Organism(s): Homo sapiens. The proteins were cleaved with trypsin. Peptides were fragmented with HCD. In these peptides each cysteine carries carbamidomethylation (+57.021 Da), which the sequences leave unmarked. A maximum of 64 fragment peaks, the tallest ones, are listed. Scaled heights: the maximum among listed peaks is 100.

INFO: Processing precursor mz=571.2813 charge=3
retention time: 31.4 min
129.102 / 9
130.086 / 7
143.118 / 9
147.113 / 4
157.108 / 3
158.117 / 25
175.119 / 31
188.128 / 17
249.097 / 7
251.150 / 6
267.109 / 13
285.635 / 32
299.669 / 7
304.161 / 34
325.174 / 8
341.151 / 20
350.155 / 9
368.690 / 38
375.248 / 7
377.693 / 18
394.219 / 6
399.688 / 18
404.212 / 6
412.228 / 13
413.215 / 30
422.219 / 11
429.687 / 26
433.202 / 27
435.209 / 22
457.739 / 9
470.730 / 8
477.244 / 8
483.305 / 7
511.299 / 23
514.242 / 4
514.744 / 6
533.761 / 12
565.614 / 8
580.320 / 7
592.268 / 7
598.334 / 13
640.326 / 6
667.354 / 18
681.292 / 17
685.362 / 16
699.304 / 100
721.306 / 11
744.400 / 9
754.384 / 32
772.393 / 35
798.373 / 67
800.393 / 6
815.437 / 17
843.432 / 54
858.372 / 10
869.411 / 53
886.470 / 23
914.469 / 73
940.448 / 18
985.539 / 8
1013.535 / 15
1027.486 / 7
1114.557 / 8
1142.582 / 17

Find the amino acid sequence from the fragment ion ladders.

Precursor at m/z 571.2813 and 3+, hence neutral mass 1710.822 Da.

For the y series, read from the C-terminus and start from water plus a proton (19.018):
y1 175.119: +156.101 = R
y2 304.161: +129.042 = a mass that would fit E
y3 433.202: +129.041 = E
y5 699.304: +266.102 = maybe E + H; order not shown
y6 798.373: +99.069 = V
y7 869.411: +71.038 = A
y8 940.448: +71.037 = A
y9 1027.486: +87.038 = S
Intact peptide (MH+) less the final y ion: 684.34 = a stretch of undetermined residues

From the N-terminus, the b series, with one proton (1.007) as its origin:
b(n) 412.228: +411.221 = a stretch of undetermined residues
b(n) 511.299: +99.071 = V
b(n) 598.334: +87.035 = S
b(n) 685.362: +87.028 = S
b(n) 772.393: +87.031 = S
b(n) 843.432: +71.039 = A
b(n) 914.469: +71.037 = A
b(n) 1013.535: +99.066 = V
b(n) 1142.582: +129.047 = E

Joining the ladders at b 1142.582 and y 433.202: 137.05 = H

Putting the steps together: [411.221]VSSSAAVEHE[129.042]R. This is not a full sequence.

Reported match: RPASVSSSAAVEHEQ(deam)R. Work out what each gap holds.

RPAS accounts for the 411.221 gap (calc. 411.223).
Q(deam) accounts for the 129.042 gap (calc. 129.043).
The whole peptide comes to 1710.829 Da, against 1710.822 measured.

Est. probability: 99%
Matched peaks: y5 = 699.304 | b10 = 914.469 | y6 = 798.373 | b9 = 843.432 | y7 = 869.411 | b8 = 772.393 | y2 = 304.161 | y4^2 = 285.635 | b8-H2O = 754.384 | y1 = 175.119 | b9-H2O^2 = 413.215 | y3 = 433.202 | a10 = 886.470 | b5 = 511.299 | y7^2 = 435.209 | y5-H2O^2 = 341.151 | y8 = 940.448 | b7-H2O = 667.354 | y6^2 = 399.688 | b8-H2O^2 = 377.693 | y5-H2O = 681.292 | b12 = 1142.582 | a9 = 815.437 | b7 = 685.362 | b11 = 1013.535 | b6 = 598.334 | EH internal = 267.109 | b4 = 412.228 | b9^2 = 422.219 | a8 = 744.400 | b10^2 = 457.739 | y5^2 = 350.155 | y8^2 = 470.730 | p-NH3^3 = 565.614 | a11 = 985.539 | y11-H2O^2 = 592.268 | y9 = 1027.486 | EH-H2O internal = 249.097 | b6-H2O = 580.320 | a5 = 483.305 | b6^2 = 299.669 | b13^2 = 640.326 | b4-H2O = 394.219 | y9^2 = 514.242 | y1-H2O = 157.108